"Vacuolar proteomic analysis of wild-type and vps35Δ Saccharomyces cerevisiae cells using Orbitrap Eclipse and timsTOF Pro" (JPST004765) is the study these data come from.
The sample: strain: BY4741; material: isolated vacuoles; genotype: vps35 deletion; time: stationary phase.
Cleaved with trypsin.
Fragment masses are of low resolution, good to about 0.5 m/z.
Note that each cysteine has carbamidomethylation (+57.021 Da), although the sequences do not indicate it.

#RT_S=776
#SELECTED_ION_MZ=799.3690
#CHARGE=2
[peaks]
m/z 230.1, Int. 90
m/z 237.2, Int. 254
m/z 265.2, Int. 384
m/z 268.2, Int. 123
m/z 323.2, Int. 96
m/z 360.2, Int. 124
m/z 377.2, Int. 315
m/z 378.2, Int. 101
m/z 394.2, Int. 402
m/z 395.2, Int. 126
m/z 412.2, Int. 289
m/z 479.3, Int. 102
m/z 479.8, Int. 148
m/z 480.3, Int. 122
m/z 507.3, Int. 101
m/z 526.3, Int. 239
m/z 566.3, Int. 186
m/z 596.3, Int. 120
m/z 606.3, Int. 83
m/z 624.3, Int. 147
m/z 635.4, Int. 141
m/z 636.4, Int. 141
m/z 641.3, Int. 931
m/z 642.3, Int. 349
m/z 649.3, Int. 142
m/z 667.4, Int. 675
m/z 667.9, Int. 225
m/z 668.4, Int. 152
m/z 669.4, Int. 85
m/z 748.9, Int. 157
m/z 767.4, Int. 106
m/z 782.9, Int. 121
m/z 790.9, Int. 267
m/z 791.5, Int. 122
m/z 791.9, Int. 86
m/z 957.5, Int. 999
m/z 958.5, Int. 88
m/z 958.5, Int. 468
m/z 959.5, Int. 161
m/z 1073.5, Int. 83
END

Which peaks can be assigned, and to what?
237.2 (a2) | 265.2 (b2) | 377.2 (y3-NH3) | 378.2 (y3-NH3 iso1) | 394.2 (y3) | 395.2 (y3 iso1) | 412.2 (b3) | 479.3 (y8++) | 507.3 (y4) | 526.3 (b4) | 624.3 (b5-NH3) | 635.4 (y5) | 641.3 (b5) | 642.3 (b5 iso1) | 667.4 (y11++) | 748.9 (y12++) | 957.5 (y8) | 958.5 (y8 iso1) | 1073.5 (b9-H2O)

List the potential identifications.
TYFNDPPQQICSK
How sure: confident

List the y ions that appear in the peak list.
y3, y4, y5, y8, y11 and y12.

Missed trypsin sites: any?
Zero missed sites.

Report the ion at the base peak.
The peak at m/z 957.5 is y8: the last 8 residues (PPQQICSK), charge 1+.